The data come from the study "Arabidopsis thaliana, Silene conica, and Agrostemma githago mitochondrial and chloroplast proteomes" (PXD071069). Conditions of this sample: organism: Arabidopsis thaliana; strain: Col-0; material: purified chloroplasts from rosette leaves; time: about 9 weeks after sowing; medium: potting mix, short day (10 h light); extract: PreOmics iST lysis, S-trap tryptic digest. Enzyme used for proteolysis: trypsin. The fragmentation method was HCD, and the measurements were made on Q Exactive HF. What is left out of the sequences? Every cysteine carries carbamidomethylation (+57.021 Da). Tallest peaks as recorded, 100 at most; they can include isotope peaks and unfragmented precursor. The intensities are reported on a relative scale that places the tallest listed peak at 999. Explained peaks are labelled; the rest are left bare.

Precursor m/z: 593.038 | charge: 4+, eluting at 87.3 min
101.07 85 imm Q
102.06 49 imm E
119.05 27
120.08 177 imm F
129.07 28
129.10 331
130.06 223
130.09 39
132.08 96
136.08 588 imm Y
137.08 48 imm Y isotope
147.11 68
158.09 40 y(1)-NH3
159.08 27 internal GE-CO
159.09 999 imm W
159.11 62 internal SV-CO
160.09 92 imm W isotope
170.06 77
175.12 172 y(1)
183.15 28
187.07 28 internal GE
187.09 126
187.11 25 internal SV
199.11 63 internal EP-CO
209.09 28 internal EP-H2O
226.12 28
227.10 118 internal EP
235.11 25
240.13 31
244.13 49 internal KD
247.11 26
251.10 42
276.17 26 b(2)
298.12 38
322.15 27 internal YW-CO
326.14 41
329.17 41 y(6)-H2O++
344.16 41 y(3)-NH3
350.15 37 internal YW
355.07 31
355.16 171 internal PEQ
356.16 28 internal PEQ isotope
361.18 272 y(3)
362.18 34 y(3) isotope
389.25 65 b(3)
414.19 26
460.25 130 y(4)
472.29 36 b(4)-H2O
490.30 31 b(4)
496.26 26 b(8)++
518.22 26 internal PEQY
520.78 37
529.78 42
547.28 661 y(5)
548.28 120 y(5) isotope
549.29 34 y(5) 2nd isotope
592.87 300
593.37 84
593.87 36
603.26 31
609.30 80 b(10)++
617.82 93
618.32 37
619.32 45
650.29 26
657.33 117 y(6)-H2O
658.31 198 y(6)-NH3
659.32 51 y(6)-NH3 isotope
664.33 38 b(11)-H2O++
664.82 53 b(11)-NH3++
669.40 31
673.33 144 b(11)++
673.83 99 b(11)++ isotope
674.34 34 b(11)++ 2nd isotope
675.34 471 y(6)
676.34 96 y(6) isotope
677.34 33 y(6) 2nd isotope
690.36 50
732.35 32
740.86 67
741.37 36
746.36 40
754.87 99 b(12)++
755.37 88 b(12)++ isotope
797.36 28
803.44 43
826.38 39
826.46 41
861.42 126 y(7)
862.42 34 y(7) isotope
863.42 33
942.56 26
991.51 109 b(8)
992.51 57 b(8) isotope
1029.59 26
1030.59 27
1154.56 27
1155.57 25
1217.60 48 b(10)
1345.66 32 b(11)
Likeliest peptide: KFITKDEEPEQYWQSVGER (0.99)
Elemental formula: C106H157N27O35 | Monoisotopic mass: 2368.1335 Da | Share of listed intensity explained: 71% | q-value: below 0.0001 | Order taken from the database: K1-F2, K5-E8, P9-E10, G17-E18